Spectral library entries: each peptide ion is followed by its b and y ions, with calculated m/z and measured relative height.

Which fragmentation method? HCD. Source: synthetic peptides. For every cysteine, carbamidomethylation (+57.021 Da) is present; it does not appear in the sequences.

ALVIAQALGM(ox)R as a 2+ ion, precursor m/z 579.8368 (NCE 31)
BEGIN PEAKS
- [175.119, 20] <y1>
- [185.128, 87] <b2>
- [284.197, 81] <b3>
- [322.154, 4] <y2>
- [346.181, 3] <y6++>
- [379.176, 28] <y3>
- [381.700, 4] <y7++>
- [397.281, 11] <b4>
- [438.242, 2] <y8++>
- [468.318, 5] <b5>
- [487.776, 2] <y9++>
- [492.260, 23] <y4>
- [563.297, 30] <y5>
- [596.377, 2] <b6>
- [667.414, 4] <b7>
- [691.356, 46] <y6>
- [762.393, 100] <y7>
- [875.477, 64] <y8>
- [974.545, 23] <y9>
END PEAKS

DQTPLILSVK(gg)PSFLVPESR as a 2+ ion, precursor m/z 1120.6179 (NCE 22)
BEGIN PEAKS
- [244.093, 3] <b2>
- [262.151, 4] <y2>
- [345.140, 5] <b3>
- [488.246, 100] <y4>
- [555.277, 10] <b5>
- [587.315, 9] <y5>
- [668.361, 29] <b6>
- [700.399, 4] <y6>
- [781.445, 30] <b7>
- [843.483, 4] <y14++>
- [868.477, 9] <b8>
- [948.551, 77] <y16++>
- [967.546, 14] <b9>
- [999.075, 16] <y17++>
- [1031.552, 92] <y9>
- [1063.104, 11] <y18++>
- [1209.684, 36] <b10>
- [1273.690, 44] <y10>
- [1372.758, 9] <y11>
- [1459.790, 41] <y12>
- [1572.874, 26] <y13>
- [1653.921, 6] <b14>
- [1685.958, 4] <y14>
- [1752.990, 26] <b15>
END PEAKS

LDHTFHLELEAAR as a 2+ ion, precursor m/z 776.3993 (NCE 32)
BEGIN PEAKS
- [175.119, 23] <y1>
- [246.156, 5] <y2>
- [317.193, 19] <y3>
- [366.177, 37] <b3>
- [446.236, 7] <y4>
- [467.225, 23] <b4>
- [469.756, 9] <y8++>
- [543.291, 5] <y9++>
- [559.320, 26] <y5>
- [593.814, 14] <y10++>
- [614.293, 12] <b5>
- [653.825, 19] <b11++>
- [662.344, 72] <y11++>
- [688.362, 40] <y6>
- [689.344, 5] <b12++>
- [719.857, 19] <y12++>
- [751.352, 12] <b6>
- [801.446, 65] <y7>
- [864.436, 7] <b7>
- [938.505, 100] <y8>
- [993.479, 7] <b8>
- [1085.574, 91] <y9>
- [1106.563, 5] <b9>
- [1186.621, 56] <y10>
- [1235.605, 5] <b10>
- [1306.643, 2] <b11>
- [1377.680, 2] <b12>
END PEAKS

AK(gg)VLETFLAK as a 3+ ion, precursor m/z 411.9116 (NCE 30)
BEGIN PEAKS
- [147.113, 70] <y1>
- [218.150, 98] <y2>
- [239.655, 8] <y4++>
- [290.179, 7] <y5++>
- [314.182, 68] <b2>
- [331.234, 83] <y3>
- [413.251, 100] <b3>
- [478.302, 66] <y4>
- [526.335, 29] <b4>
- [579.350, 97] <y5>
- [581.845, 2] <y9++>
- [655.377, 16] <b5>
- [708.393, 93] <y6>
- [756.425, 8] <b6>
- [821.477, 28] <y7>
- [903.493, 5] <b7>
- [920.545, 9] <y8>
END PEAKS

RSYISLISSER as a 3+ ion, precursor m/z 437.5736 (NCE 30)
BEGIN PEAKS
- [175.119, 15] <y1>
- [239.616, 2] <y4++>
- [304.162, 6] <y2>
- [391.194, 15] <y3>
- [407.204, 17] <b3>
- [478.226, 100] <y4>
- [520.288, 13] <b4>
- [591.310, 47] <y5>
- [607.320, 38] <b5>
- [704.394, 10] <y6>
- [720.404, 47] <b6>
- [791.426, 6] <y7>
- [833.488, 1] <b7>
END PEAKS

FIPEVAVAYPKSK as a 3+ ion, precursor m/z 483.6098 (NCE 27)
BEGIN PEAKS
- [230.150, 3] <y4++>
- [234.145, 3] <y2>
- [261.160, 15] <b2>
- [311.682, 1] <y5++>
- [432.253, 1] <y8++>
- [459.293, 23] <y4>
- [481.787, 4] <y9++>
- [546.308, 3] <y10++>
- [586.324, 2] <b5>
- [594.835, 100] <y11++>
- [622.356, 10] <y5>
- [651.377, 1] <y12++>
- [693.393, 19] <y6>
- [792.461, 11] <y7>
- [863.499, 16] <y8>
- [962.567, 15] <y9>
- [1091.609, 4] <y10>
END PEAKS